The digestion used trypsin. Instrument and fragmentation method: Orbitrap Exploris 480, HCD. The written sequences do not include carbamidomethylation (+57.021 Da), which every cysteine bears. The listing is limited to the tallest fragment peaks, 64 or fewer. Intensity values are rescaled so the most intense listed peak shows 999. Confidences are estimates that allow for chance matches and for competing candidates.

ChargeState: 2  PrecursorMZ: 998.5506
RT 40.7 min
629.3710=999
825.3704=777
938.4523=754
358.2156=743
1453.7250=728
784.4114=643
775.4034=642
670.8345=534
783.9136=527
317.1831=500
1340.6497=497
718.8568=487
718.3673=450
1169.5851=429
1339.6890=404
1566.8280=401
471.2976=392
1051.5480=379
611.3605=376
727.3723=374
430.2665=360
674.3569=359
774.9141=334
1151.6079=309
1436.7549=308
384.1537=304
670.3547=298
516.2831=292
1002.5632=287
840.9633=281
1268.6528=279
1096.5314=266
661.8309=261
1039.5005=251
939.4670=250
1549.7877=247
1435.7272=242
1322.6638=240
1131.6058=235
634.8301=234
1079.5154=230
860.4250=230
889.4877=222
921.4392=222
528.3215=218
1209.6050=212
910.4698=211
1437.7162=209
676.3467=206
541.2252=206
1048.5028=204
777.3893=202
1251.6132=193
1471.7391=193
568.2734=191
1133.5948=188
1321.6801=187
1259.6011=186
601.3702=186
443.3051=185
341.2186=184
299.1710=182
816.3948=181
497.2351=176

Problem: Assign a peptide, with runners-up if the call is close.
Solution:
1. IIMLGTPVNDDVANIIVAQ: 90%

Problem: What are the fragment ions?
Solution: y3-H2O = 299.1710 | y3 = 317.1831 | internal NII = 341.2186 | b3 = 358.2156 | y4 = 430.2665 | a4 = 443.3051 | b4 = 471.2976 | b5 = 528.3215 | internal PVNDD = 541.2252 | a6 = 601.3702 | b6-H2O = 611.3605 | b6 = 629.3710 | b11 = 1169.5851 | b12-NH3 = 1251.6132 | b12 = 1268.6528 | b13-H2O = 1321.6801 | b13-NH3 = 1322.6638 | b13 = 1339.6890 | b14-H2O = 1435.7272 | b14 = 1453.7250 | b15-NH3 = 1549.7877 | b15 = 1566.8280

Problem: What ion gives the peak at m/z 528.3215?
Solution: Assignment for m/z 528.3215: b5, i.e. the first 5 residues (IIMLG), charge 1+.

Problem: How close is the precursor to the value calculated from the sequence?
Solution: m/z calculated: 998.5428. Resulting error: +7.8 ppm.